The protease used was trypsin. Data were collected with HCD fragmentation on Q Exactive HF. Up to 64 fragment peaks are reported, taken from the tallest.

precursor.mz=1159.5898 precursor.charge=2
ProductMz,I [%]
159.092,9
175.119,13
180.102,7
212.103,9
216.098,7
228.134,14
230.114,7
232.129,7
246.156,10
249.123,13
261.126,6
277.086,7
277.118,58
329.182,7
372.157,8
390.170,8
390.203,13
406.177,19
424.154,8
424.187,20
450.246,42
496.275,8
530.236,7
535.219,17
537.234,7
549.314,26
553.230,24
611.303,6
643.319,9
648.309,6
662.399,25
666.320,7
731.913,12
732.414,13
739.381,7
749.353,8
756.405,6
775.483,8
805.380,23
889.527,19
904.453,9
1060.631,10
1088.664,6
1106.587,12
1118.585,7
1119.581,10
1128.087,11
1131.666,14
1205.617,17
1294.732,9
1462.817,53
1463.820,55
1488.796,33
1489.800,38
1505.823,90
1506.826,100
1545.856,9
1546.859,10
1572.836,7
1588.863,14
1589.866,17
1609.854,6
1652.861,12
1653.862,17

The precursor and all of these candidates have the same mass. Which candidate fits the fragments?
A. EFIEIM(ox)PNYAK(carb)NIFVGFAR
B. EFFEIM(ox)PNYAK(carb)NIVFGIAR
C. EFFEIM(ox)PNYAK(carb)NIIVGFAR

C

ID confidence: strong
Annotation:
175.119 → y1
212.103 → internal PN
228.134 → internal NI
246.156 → y2
249.123 → a2
261.126 → internal IM(ox)
277.118 → b2
372.157 → internal EIM(ox)-H2O
390.170 → internal EIM(ox)
390.203 → internal FEI
406.177 → b3-H2O
424.187 → b3
450.246 → y4
535.219 → b4-H2O
549.314 → y5
553.230 → b4
648.309 → b5-H2O
662.399 → y6
666.320 → b5
749.353 → b6-CH4SO
775.483 → y7
889.527 → y8
1060.631 → y9
1131.666 → y10
1294.732 → y11
1488.796 → y13-NH3
1489.800 → y13-NH3 iso1
1505.823 → y13
1506.826 → y13 iso1
1588.863 → y14-CH4SO
1589.866 → y14-CH4SO iso1
1652.861 → y14
1653.862 → y14 iso1